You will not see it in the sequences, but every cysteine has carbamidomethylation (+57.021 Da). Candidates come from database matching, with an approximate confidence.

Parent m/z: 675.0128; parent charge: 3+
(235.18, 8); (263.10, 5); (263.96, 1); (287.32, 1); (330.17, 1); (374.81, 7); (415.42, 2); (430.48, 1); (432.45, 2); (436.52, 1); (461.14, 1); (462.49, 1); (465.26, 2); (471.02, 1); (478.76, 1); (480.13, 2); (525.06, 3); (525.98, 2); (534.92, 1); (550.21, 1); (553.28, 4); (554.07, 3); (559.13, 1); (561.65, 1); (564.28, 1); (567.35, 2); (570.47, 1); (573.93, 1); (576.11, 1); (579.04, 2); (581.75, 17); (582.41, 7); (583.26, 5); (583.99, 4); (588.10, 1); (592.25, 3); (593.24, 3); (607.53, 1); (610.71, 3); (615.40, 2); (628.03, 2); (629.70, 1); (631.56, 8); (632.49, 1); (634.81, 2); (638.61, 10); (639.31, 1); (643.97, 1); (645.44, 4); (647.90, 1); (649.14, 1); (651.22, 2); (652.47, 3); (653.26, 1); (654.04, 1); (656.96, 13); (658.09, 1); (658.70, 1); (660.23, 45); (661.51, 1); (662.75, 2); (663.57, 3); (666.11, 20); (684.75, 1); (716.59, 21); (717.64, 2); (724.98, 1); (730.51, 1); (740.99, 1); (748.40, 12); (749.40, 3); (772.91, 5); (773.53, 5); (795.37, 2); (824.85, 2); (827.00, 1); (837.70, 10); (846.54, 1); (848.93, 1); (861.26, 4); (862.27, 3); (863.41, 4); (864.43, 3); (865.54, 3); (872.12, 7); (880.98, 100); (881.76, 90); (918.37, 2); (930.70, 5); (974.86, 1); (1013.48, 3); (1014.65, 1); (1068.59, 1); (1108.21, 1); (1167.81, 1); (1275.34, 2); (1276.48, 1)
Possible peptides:
#1 YVSEIIGVGGGKDPSEM(ox)LR: 0.99
Modified residues: oxidation on M17
Calculated mass: 2022.0092 Da
Matched intensity: 52%
Bond coverage: 13 of 18
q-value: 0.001
Precursor neutral mass: 2022.017 Da
Order not fixed by the main ion series: G11-K12, S15-R19
Fragment annotation:
  651.22 y5
  748.40 y6
  374.81 y6 2+
  863.41 y7
  525.06 y9 2+
  553.28 y10 2+
  581.75 y11 2+
  631.56 y12 2+
  660.23 y13 2+
  716.59 y14 2+
  772.91 y15 2+
  837.70 y16 2+
  880.98 y17 2+
  930.70 y18 2+
  263.10 b2
  592.25 b5
  918.37 b9
  638.61 b13 2+
  872.12 y17-H2O 2+
  235.18 a2
  749.40 y6 M+1

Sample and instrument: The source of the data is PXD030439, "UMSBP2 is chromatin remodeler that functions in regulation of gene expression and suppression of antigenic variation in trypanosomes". Biological source: Trypanosoma brucei. Recorded for this sample: material: cell lysate; treatment: affinity pull-down with TbUMSBP2 bait; extract: high-salt eluate, SDS-PAGE gel band, tryptic digest. Digested with trypsin. The peptide ions were fragmented by CID; the mass spectrometer was LTQ Orbitrap. The fragment scans are low resolution (about ±0.5 m/z).